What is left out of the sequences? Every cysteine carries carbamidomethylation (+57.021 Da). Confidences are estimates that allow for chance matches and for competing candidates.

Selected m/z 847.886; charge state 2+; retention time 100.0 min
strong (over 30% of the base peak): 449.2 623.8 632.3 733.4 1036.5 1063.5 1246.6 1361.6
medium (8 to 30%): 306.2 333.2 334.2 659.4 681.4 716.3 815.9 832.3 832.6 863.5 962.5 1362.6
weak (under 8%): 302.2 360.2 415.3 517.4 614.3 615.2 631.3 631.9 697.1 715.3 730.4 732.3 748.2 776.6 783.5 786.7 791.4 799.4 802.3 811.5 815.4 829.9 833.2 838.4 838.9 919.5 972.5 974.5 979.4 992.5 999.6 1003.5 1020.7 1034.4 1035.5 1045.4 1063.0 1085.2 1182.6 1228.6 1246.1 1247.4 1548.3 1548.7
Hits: {"FWDPLGM[Oxidation]VTPSDGEK": 0.99}
Chemical formula: C76H111N17O25S; Monoisotopic mass: 1693.7658 Da; Explained intensity: 83%; Cleavages seen: 9 of 14; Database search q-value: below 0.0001; Species: Prymnesium parvum
Explained peaks:
- 306.2: a2
- 333.2: y3
- 334.2: b2
- 449.2: b3
- 614.3: y6-H2O
- 615.2: y6-NH3
- 623.8: y12^2
- 631.3: a5
- 632.3: y6
- 659.4: b5
- 681.4: y13^2
- 715.3: y7-H2O
- 716.3: b6 or y7-NH3
- 733.4: y7
- 815.4: y8-NH3
- 832.3: y8
- 838.9: precursor-H2O^2
- 863.5: b7
- 962.5: b8
- 979.4: y9
- 1035.5: a9
- 1036.5: y10
- 1045.4: b9-H2O
- 1063.5: b9
- 1228.6: y12-H2O
- 1246.6: y12
- 1247.4: y12 M+1
- 1361.6: y13
- 1548.7: b14

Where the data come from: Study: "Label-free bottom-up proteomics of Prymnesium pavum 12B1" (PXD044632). Material from Prymnesium parvum was analysed. Sample conditions: strain: 12B1; material: lyophilized cell pellet; extract: tryptic peptides (urea/SDS lysate). Digestion of the proteins employed trypsin. Which instrument and fragmentation? Orbitrap Fusion and CID. The fragment scans are low resolution (about ±0.5 m/z).